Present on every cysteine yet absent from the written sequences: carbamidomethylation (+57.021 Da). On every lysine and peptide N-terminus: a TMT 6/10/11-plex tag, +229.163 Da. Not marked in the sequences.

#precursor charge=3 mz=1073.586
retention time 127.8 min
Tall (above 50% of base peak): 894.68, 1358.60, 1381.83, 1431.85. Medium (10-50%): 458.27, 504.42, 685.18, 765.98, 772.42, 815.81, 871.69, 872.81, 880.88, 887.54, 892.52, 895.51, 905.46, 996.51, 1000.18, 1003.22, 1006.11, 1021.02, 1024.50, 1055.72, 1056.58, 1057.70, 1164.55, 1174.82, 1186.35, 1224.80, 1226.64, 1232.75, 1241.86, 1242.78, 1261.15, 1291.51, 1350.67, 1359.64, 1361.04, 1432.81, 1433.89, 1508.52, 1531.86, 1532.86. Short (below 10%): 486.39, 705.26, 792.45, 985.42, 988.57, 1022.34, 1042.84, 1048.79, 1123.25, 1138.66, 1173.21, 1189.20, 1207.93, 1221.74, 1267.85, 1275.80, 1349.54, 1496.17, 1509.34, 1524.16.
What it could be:
* LDNTVVGQTSWKPISNQSWDQK | high
Modified residues: only the fixed ones | Elemental formula: C135[13C]12H231N34[15N]3O43 | Calculated monoisotopic mass: 3217.7340 Da | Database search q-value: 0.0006 | From protein: Serine/threonine-protein kinase N2 (PKN2, Q16513) | Location: 399-420 | Organism: Homo sapiens | Measured neutral mass: 3217.736 Da
Interpreted peaks:
b2: 458.27
y2-H2O: 486.39
y2: 504.42
b5: 772.42
b6: 871.69
b6 isotope: 872.81
y5: 892.52
b12++: 894.68
b8: 1056.58
b8 isotope: 1057.70
b17++: 1164.55
y16++: 1174.82
b18++: 1207.93
y8: 1221.74
b20++: 1358.60
y10: 1431.85
y10 isotope: 1432.81

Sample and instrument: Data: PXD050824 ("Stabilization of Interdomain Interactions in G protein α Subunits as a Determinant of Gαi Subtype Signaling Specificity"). The sample is from Homo sapiens. Proteins were cut into peptides with trypsin. Instrument = Orbitrap Fusion; fragmentation = CID. Fragment masses are of low resolution, good to about 0.5 m/z.